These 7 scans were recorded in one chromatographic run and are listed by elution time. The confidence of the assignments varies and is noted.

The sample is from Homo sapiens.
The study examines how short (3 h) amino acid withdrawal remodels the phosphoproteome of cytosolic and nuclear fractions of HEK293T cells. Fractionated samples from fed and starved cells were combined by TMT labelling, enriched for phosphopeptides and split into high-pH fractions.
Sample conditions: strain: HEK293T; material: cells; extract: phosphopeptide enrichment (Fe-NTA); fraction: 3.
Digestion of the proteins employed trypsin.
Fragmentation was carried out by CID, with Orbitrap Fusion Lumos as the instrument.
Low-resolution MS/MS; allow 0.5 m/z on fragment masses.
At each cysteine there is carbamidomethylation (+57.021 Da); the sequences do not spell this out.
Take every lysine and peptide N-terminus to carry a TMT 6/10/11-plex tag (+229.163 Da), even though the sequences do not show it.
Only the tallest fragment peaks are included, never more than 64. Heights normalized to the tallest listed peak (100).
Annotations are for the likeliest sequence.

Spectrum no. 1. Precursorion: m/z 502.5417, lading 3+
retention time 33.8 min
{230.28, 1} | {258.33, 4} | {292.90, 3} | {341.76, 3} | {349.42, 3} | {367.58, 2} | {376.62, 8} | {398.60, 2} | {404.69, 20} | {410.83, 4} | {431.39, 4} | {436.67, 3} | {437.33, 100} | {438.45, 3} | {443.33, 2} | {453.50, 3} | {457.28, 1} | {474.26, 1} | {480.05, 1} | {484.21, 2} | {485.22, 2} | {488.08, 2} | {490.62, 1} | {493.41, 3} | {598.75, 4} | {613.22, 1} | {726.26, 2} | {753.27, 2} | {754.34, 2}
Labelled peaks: 258.33 (y4++) | 341.76 (y5++ +S[Phospho]) | 292.90 (y5-H3PO4++) | 349.42 (y6-H3PO4++) | 613.22 (b3-H3PO4) | 726.26 (b4-H3PO4)
Rank 1: S[Phospho]FS[Phospho]IS[Phospho]PSRR
ID confidence: 0.70
Alternative assignments: none
Measured neutral mass: 1504.603 Da

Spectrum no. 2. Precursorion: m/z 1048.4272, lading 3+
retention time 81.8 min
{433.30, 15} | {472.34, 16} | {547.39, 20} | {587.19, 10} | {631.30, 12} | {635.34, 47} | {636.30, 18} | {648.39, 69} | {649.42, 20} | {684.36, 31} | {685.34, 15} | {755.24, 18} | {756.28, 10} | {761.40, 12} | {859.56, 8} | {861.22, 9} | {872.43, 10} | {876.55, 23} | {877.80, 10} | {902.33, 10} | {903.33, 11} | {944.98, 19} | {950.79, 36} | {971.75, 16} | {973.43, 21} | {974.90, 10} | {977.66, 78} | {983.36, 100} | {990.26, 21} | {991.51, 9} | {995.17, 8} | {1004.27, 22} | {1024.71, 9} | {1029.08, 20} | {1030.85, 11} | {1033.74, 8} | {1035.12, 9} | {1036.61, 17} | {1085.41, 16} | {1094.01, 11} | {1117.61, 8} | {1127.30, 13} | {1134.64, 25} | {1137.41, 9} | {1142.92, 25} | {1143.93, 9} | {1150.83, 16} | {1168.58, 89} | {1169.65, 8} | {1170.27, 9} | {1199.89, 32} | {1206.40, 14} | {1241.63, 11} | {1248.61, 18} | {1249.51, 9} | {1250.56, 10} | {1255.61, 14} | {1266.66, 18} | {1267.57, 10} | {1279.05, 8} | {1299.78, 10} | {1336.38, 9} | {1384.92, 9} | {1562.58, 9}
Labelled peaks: 433.30 (y2 +GK) | 547.39 (y3 +N) | 648.39 (y4 +T) | 761.40 (y5 +I) | 876.55 (y6 +D) | 1206.40 (y17++) | 1336.38 (y19++ +YP) | 472.34 (b2 +EL) | 635.34 (b3 +Y) | 1137.41 (b7) | 1266.66 (b8 +E) | 1562.58 (b10 +T[Phospho]D) | 1134.64 (b15++) | 631.30 (y4-NH3) | 859.56 (y6-NH3) | 1085.41 (b15-H3PO4++) | 1142.92 (b16-H3PO4++) | 1199.89 (b17-H3PO4++) | 1004.27 (y14++ or y7) | 1248.61 (b17++ or b8-H2O) | 636.30 (b3 13C) | 649.42 (y4 13C) | 1267.57 (b8 13C)
Rank 1: ELYPEEFET[Phospho]DS[Phospho]S[Phospho]DQQDITNGK
ID confidence: 0.85
Alternative assignments: none
Theoretical neutral mass: 3142.2752 Da
Intensity explained: 38%
Measured neutral mass: 3142.260 Da
Order taken from the database: E1-L2, E5-F7, T9-D10, S11-Q15, G20-K21

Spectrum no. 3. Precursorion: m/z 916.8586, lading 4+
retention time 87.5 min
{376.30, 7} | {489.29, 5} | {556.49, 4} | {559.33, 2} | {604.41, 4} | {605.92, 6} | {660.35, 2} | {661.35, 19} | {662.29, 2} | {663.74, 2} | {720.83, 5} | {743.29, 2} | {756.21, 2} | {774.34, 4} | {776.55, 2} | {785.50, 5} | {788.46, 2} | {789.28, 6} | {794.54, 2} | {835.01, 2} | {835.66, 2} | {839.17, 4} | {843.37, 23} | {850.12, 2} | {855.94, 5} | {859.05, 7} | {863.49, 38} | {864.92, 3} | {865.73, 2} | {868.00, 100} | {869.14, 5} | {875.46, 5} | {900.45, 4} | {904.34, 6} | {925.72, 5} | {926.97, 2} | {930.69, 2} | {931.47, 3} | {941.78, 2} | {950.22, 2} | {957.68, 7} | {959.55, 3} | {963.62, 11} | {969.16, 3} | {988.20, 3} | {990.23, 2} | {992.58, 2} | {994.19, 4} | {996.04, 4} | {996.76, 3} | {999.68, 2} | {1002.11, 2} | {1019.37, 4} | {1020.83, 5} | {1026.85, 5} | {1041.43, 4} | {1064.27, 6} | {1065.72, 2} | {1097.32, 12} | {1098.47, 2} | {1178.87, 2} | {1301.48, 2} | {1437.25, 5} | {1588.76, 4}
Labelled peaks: 376.30 (y1 +K) | 489.29 (y2 +I) | 604.41 (y3 +D) | 661.35 (y4 +G) | 774.34 (y5 +I) | 875.46 (y6 +T) | 605.92 (y9++ +VHV) | 720.83 (y11++ +DD) | 785.50 (y12++ +E) | 843.37 (y13++ +D) | 900.45 (y14++ +D) | 1041.43 (y16++ +S[Phospho]D) | 559.33 (b3 +VTE) | 660.35 (b4 +T) | 789.28 (b5 +E) | 904.34 (b6 +D) | 1019.37 (b7 +D) | 1301.48 (b9 +S[Phospho]D) | 941.78 (b14-H3PO4++) | 1178.87 (b18-H3PO4++) | 662.29 (y4 13C)
Rank 1: VTETEDDS[Phospho]DS[Phospho]DS[Phospho]DDDEDDVHVTIGDIK
ID confidence: 0.95
Alternative assignments: none
Theoretical neutral mass: 3663.4205 Da
Intensity explained: 29%
Measured neutral mass: 3663.405 Da
Order taken from the database: V1-E3, S8-D9, S10-D11, S12-D13, V19-V21

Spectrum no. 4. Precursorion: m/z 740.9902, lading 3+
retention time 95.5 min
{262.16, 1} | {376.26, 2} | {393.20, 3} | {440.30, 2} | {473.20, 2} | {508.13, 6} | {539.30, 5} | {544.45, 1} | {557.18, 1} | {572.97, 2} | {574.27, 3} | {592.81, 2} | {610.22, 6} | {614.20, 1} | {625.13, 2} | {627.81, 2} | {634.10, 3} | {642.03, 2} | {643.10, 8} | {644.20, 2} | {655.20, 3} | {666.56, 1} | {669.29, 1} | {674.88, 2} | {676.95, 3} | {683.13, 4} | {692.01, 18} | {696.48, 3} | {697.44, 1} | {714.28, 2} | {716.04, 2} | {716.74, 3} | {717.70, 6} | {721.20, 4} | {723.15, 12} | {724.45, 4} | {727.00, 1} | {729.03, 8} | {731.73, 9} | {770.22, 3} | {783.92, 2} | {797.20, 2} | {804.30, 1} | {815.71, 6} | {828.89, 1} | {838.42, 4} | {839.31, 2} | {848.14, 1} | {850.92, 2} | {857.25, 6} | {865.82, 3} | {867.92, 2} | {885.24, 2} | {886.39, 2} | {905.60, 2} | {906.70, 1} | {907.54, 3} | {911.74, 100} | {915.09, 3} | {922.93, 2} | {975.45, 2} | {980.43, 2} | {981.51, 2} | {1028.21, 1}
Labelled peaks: 393.20 (y3 +MSR) | 508.13 (y4 +D) | 655.20 (y5 +F) | 770.22 (y6 +D) | 885.24 (y7 +D) | 692.01 (y11++) | 539.30 (b3 +PLV) | 610.22 (b4 +A) | 838.42 (b6 +LD) | 783.92 (b12++) | 857.25 (b13++ +F) | 980.43 (b15++ +DM) | 592.81 (y10-H3PO4++) | 643.10 (y11-H3PO4++) | 865.82 (b14-H3PO4++) | 839.31 (b6 13C) | 886.39 (y7 13C)
Rank 1: PLVALDTDS[Phospho]DDDFDMSR
ID confidence: 0.80
Alternative assignments: PLVALDT[Phospho]DSDDDFDMSR (0.15)
Measured neutral mass: 2219.949 Da

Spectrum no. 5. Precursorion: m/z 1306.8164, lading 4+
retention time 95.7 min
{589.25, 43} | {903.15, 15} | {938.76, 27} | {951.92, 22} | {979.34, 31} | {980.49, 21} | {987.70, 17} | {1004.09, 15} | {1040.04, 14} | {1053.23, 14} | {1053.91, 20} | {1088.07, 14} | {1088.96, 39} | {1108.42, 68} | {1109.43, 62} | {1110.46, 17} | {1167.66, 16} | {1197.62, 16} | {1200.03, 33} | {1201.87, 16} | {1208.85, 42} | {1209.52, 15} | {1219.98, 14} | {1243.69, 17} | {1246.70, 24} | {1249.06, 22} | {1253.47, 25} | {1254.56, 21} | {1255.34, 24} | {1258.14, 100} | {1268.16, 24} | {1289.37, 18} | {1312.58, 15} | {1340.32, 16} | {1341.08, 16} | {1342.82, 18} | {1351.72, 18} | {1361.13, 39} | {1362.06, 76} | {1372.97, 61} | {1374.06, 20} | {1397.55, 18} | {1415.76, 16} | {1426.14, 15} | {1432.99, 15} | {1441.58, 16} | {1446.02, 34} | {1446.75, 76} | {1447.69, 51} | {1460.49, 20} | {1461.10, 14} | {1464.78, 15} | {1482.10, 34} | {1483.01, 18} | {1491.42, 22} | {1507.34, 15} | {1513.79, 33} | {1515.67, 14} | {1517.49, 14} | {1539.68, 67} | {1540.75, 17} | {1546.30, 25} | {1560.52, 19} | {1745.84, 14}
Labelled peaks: 951.92 (y12++) | 1361.13 (y19++) | 1446.02 (y21++ +GL) | 1482.10 (y22++ +A) | 1539.68 (y23++ +D) | 1340.32 (y30+++) | 1415.76 (y32+++ +EP) | 589.25 (b3 +EET) | 979.34 (b7) | 1108.42 (b8 +E) | 1460.49 (b23++) | 1560.52 (b25++ +EA) | 903.15 (y12-H3PO4++) | 1004.09 (y14-H3PO4++) | 1515.67 (b24-H2O++) | 980.49 (b7 13C)
Rank 1: EETPPPVEPEEEEDT[Phospho]EDAGLDDWEAMASDEET[Phospho]EKVEGNK as its M+1 isotope
ID confidence: 0.40
Alternative assignments: EETPPPVEPEEEEDT[Phospho]EDAGLDDWEAMAS[Phospho]DEETEKVEGNK as its M+1 isotope (0.35)
Measured neutral mass: 5223.236 Da (M+1 peak)

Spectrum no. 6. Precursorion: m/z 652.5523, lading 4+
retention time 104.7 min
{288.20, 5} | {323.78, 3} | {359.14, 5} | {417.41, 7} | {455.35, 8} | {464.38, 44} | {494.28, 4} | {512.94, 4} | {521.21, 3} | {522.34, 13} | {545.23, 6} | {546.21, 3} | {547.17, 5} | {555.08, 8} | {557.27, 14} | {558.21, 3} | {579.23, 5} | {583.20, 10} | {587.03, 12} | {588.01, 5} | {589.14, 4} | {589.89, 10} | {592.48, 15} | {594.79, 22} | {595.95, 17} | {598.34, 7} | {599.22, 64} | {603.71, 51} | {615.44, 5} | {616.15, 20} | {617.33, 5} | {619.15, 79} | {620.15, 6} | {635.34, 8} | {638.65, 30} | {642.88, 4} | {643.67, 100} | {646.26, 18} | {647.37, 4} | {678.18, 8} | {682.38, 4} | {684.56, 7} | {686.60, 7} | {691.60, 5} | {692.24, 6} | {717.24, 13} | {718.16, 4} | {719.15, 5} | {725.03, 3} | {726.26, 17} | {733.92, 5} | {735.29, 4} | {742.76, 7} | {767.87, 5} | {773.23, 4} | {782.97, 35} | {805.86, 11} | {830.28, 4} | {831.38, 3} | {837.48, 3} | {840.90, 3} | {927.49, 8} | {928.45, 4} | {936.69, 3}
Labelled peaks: 288.20 (y2 +LR) | 545.23 (y4 +QE) | 646.26 (y5 +T) | 717.24 (y6 +A) | 830.28 (y7 +I) | 927.49 (y8 +P) | 464.38 (y8++) | 678.18 (y12++) | 619.15 (b3-H2O) | 735.29 (b11-H3PO4++) | 620.15 (b3-H2O 13C) | 647.37 (y5 13C) | 718.16 (y6 13C) | 928.45 (y8 13C)
Rank 1: EPT[Phospho]PS[Phospho]IAS[Phospho]DISLPIATQELR
ID confidence: 0.60
Alternative assignments: EPTPS[Phospho]IAS[Phospho]DIS[Phospho]LPIATQELR (0.20); EPT[Phospho]PS[Phospho]IASDIS[Phospho]LPIATQELR (0.10)
Measured neutral mass: 2606.180 Da

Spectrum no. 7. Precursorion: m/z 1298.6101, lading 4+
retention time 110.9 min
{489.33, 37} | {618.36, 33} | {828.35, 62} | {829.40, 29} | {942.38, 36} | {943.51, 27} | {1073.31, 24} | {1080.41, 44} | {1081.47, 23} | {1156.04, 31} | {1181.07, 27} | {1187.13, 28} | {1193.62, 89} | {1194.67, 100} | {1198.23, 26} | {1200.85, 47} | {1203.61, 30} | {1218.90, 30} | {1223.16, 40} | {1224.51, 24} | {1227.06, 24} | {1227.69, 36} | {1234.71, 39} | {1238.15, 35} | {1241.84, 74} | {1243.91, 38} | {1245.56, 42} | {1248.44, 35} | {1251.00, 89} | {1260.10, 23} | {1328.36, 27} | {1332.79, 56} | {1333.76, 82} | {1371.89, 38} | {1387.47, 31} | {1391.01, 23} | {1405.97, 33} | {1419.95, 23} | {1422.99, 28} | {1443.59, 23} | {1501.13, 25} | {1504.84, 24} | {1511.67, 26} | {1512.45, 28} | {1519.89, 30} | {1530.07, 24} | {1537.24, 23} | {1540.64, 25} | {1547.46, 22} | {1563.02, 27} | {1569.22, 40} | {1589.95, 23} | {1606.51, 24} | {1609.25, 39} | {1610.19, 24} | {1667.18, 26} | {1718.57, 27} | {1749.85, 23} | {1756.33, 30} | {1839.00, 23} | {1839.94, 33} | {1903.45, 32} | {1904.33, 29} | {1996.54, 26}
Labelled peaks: 489.33 (y2 +IK) | 618.36 (y3 +E) | 828.35 (y5 +PL) | 942.38 (y6 +N) | 1200.85 (y8 +EE) | 1443.59 (y21++) | 1501.13 (y22++ +D) | 1187.13 (y27+++) | 1224.51 (y28+++ +L) | 1333.76 (y31+++ +PDD) | 1080.41 (b8) | 1193.62 (b9 +L) | 1332.79 (b20++) | 1511.67 (b24++) | 1569.22 (b25++ +D) | 1839.00 (b29++) | 1903.45 (b30++ +E) | 1996.54 (b32++ +GE) | 829.40 (y5 13C) | 943.51 (y6 13C) | 1081.47 (b8 13C)
Rank 1: VPEPEALDLPDDLNLDSEDKN[Deamidated]GGEDT[Phospho]DNEEGEEENPLEIK
ID confidence: 0.35
Alternative assignments: VPEPEALDLPDDLNLDS[Phospho]EDKNGGEDTDNEEGEEENPLEIK as its M+1 isotope (0.30); VPEPEALDLPDDLNLDSEDKNGGEDT[Phospho]DNEEGEEENPLEIK as its M+1 isotope (0.15)
Measured neutral mass: 5190.411 Da